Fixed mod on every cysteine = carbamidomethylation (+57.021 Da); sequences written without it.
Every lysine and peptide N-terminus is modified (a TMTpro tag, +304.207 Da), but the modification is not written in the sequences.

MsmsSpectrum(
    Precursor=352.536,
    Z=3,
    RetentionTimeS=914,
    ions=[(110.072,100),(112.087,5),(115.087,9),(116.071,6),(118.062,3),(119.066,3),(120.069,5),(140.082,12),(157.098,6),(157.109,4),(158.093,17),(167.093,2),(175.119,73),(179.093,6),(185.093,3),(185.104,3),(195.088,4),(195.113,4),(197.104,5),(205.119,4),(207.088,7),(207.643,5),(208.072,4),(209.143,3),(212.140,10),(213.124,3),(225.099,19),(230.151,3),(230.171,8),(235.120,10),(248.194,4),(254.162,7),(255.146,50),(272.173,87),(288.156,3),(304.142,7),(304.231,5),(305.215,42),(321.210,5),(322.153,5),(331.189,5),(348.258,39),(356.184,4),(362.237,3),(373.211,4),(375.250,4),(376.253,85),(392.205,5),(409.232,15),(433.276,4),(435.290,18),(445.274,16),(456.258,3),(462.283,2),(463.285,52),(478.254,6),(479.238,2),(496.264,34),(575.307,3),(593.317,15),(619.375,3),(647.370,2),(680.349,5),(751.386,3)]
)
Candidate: SAPSHPR 0.40; SAPSPHR 0.25; ASPSPHR 0.05
Observed mass: 1054.586 Da
Peak annotations for the leading candidate: 110.072: imm(H) | 112.087: imm(R-NH3) | 157.098: PS-CO internal | 157.109: y1-H2O | 158.093: y1-NH3 | 175.119: y1 | 185.093: PS internal | 197.104: SH-CO internal | 205.119: y3^2 | 207.088: SH-H2O internal | 225.099: SH internal | 235.120: HP internal | 254.162: y2-H2O | 255.146: y2-NH3 | 272.173: y2 | 288.156: y5-H2O^2 | 304.142: PSH-H2O internal | 305.215: whole tag | 322.153: PSH internal | 392.205: y3-NH3 | 409.232: y3 | 435.290: a2 | 445.274: b2-H2O | 463.285: b2 | 478.254: y4-H2O | 479.238: y4-NH3 | 496.264: y4 | 575.307: y5-H2O | 593.317: y5 | 619.375: a4 | 647.370: b4

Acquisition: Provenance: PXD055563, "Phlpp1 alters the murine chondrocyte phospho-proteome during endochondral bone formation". The biological source of the sample is Mus musculus. Conditions of this sample: material: chondrocytes; extract: total protein (unenriched); fraction: 08. Digestion enzyme: trypsin. Data were collected on Orbitrap Fusion Lumos.